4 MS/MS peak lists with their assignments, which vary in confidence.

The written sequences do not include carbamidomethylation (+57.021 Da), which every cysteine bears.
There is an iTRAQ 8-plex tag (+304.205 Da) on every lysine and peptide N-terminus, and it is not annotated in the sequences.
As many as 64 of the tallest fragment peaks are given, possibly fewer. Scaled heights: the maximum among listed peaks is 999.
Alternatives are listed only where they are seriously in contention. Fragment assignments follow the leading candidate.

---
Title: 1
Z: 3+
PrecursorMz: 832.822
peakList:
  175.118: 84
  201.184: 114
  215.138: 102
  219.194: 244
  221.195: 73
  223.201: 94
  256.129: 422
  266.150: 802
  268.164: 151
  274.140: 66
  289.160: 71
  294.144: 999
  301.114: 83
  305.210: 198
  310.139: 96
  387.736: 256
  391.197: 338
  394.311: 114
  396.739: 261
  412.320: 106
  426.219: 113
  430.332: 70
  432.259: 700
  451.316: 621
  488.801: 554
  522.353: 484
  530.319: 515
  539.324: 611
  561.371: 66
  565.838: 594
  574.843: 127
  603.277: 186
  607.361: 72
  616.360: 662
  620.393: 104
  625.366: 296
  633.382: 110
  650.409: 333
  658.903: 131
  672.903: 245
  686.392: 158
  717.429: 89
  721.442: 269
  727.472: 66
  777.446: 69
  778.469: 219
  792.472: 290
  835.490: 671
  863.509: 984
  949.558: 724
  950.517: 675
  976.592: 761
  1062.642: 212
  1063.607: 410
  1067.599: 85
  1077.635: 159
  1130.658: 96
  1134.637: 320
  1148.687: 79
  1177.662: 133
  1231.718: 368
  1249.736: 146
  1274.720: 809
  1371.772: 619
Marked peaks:
256.129,internal TAT-H2O
274.140,internal TAT
301.114,internal DGGA
305.210,intact tag
451.316,y1
522.353,y2
620.393,b3
633.382,y3-NH3
650.409,y3
721.442,b4
778.469,y5
792.472,b5
835.490,y6
863.509,b6
950.517,y7
976.592,b7
1063.607,y8
1077.635,b8
1130.658,b9-H2O
1134.637,y9
1148.687,b9
1231.718,b10-H2O
1249.736,b10
First choice: TTLTAAITATLALDGGAQAK
Assignment confidence: 99%
PTMs: only the fixed ones
Monoisotopic mass: 2495.4420 Da
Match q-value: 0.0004
Precursor neutral mass: 2495.444 Da

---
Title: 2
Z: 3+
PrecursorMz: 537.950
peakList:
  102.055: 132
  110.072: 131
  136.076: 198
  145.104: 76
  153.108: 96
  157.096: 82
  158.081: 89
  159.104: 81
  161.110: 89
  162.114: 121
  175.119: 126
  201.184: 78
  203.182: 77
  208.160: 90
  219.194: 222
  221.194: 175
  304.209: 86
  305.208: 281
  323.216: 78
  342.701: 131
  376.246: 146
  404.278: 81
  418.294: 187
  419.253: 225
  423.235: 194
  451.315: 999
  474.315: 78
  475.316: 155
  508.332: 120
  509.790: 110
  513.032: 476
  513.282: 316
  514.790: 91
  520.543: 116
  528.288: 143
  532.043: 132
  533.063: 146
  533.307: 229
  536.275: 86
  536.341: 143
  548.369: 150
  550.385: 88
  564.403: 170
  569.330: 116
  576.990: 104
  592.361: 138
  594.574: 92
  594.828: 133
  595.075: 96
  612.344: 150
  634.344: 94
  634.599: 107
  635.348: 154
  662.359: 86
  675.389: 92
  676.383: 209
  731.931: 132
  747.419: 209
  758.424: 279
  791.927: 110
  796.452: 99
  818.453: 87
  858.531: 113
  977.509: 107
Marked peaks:
102.055,E immonium
175.119,y1
376.246,b1
475.316,b2
635.348,b3
676.383,y6
747.419,y7
977.509,y9
First choice: AVCTEAGM(ox)LALR
Assignment confidence: 65%
Precursor neutral mass: 1610.828 Da

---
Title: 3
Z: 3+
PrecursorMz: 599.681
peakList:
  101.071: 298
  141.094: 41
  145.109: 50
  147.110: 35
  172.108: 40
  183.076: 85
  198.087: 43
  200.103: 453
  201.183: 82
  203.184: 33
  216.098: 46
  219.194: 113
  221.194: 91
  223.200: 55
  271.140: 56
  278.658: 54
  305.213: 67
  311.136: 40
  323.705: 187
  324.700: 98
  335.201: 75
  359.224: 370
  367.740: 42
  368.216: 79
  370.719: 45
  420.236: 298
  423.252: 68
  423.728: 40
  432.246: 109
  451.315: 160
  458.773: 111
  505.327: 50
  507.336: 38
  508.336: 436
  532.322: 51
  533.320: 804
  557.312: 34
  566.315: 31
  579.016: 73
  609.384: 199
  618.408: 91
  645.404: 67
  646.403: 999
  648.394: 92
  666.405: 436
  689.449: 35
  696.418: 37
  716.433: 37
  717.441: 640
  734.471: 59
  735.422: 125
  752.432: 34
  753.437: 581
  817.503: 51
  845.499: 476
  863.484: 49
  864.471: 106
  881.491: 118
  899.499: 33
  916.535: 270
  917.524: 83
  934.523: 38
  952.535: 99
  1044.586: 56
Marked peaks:
101.071,Q immonium
172.108,internal AQ-CO
198.087,internal QS-H2O
200.103,internal AQ
216.098,internal QS
271.140,internal AQA
305.213,intact tag
324.700,y4-H2O^2
368.216,y5-H2O^2
420.236,b1
432.246,y6-H2O^2
451.315,y1
505.327,a2
508.336,y2
533.320,b2
609.384,y3
618.408,a3
646.403,b3
648.394,y4-H2O
666.405,y4
689.449,a4
717.441,b4
735.422,y5-H2O
753.437,y5
817.503,a5
845.499,b5
863.484,y6-H2O
864.471,y6-NH3
881.491,y6
916.535,b6
934.523,y7-H2O
952.535,y7
1044.586,b7
First choice: DLIAQAQSGTGK
Assignment confidence: 99%
PTMs: only the fixed ones
Monoisotopic mass: 1796.0253 Da
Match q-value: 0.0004
Precursor neutral mass: 1796.021 Da

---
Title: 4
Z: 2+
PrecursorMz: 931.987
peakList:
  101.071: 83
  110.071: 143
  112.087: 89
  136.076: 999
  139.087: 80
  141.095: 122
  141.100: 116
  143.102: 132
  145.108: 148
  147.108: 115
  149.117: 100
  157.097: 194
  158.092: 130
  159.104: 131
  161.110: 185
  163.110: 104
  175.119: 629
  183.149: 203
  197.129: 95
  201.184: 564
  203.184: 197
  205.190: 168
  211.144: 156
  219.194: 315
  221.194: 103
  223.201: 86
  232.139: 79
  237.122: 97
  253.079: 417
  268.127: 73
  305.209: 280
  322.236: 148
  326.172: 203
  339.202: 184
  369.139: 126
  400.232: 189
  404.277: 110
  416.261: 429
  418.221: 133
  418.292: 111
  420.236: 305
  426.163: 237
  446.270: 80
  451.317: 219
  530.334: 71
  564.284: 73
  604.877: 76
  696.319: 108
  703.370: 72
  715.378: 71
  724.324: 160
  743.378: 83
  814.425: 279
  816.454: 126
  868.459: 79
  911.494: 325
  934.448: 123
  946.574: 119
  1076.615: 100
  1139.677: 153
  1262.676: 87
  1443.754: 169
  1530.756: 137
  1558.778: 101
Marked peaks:
112.087,R-NH3 immonium
158.092,y1-NH3
175.119,y1
305.209,intact tag
416.261,y4
420.236,b1
564.284,b3
703.370,y7
724.324,b4
816.454,y8
934.448,b6
1139.677,y11
1443.754,y14
First choice: DGSCPLLIATDVAAR
Assignment confidence: 80%
Precursor neutral mass: 1861.959 Da

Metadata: This sample is of Phaeodactylum tricornutum origin. The peptides result from digestion with trypsin. MS used: LTQ Orbitrap Velos.